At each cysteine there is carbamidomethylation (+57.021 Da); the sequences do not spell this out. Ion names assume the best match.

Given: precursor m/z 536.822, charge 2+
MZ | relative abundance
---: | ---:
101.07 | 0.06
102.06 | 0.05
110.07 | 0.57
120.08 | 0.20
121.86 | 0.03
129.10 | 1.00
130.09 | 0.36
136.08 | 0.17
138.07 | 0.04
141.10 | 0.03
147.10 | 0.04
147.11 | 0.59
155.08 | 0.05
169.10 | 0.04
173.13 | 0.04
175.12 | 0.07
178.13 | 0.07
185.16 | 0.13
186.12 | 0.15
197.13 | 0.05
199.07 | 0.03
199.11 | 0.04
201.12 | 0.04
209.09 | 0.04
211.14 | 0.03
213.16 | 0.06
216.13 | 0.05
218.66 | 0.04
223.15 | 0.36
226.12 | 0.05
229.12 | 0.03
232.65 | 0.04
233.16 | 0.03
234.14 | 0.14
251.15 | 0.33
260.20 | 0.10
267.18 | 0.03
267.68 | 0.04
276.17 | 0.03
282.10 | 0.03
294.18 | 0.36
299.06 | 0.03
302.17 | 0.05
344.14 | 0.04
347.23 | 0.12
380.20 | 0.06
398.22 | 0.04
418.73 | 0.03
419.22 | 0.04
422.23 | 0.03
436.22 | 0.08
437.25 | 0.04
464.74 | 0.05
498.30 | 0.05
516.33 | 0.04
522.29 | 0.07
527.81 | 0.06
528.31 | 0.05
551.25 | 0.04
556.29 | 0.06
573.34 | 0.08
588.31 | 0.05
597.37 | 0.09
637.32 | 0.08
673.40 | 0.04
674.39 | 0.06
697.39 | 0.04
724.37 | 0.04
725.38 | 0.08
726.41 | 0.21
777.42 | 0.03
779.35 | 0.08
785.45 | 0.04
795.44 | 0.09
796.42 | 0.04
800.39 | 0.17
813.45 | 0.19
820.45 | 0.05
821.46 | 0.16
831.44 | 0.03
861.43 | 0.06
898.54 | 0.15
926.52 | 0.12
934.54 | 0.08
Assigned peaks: immonium E (102.06), y1-H2O (129.10), y1-NH3 (130.09), y1 (147.11), y2 (260.20), y3 (347.23), b7-H2O^2+ (398.22), b4 (498.30), parent-H2O^2+ (527.81), parent-NH3^2+ (528.31), b5 (597.37), b6 (726.41), a7 (785.45), b7-H2O (795.44), b7-NH3 (796.42), b7 (813.45), b8 (926.52)
Rank 1: RVELVESLK - 95%
Formula: C47H85N13O15 | Monoisotopic mass: 1071.6288 Da | Matched intensity: 37% | Cleavages seen: 5 of 8 | From protein: Lipid droplet-regulating VLDL assembly factor AUP1 (Aup1, P70295) | Location: 135-143 | Observed mass: 1071.629 Da

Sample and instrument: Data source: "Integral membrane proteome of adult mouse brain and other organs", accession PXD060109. The sample was sourced from Mus musculus. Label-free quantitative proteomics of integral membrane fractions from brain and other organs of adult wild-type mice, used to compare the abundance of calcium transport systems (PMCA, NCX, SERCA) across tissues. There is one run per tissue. Sample conditions: genotype: wild type; material: kidney; extract: integral membrane fraction (carbonate-extracted); time: adult. The protease here was trypsin.